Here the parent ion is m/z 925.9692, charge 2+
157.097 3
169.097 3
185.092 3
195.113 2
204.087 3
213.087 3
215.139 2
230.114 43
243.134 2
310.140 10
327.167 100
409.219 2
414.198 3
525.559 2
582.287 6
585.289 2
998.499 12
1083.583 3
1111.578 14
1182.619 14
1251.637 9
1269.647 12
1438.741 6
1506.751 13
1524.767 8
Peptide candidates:
  IEVDQIYHLASPASPPN (confidence 99%)
Modifications: none
Molecular formula: C83H127N21O27
Precursor error: +1.5 ppm
Intensity explained: 96%
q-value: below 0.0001
Protein's organism: Mus musculus
Measured neutral mass: 1849.924 Da
Peak identities: 230.114 y2, 327.167 y3, 414.198 y4, 582.287 y6, 243.134 b2, 585.289 b5, 998.499 b8, 1111.578 b9, 1182.619 b10, 1269.647 b11, 1524.767 b14, 213.087 y2-NH3, 310.140 y3-NH3, 1251.637 b11-H2O, 1506.751 b14-H2O, 215.139 a2, 1083.583 a9, 157.097 internal-SP-CO, 169.097 internal-PA, 185.092 internal-SP, 195.113 internal-PP, 409.219 internal-HLAS

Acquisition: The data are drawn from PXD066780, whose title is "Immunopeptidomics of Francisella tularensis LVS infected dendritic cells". The study identifies MHC class II peptides from Francisella tularensis presented by mouse bone marrow-derived dendritic cells infected with the LVS strain or its dsbA deletion mutant, with lipopolysaccharide-stimulated uninfected cells as controls. It also compares the proteomes of in vitro cultured LVS and LVS dsbA mutant bacteria by label-free quantitation. The peptides went into the measurement without being digested by a protease. These spectra were measured on Q Exactive.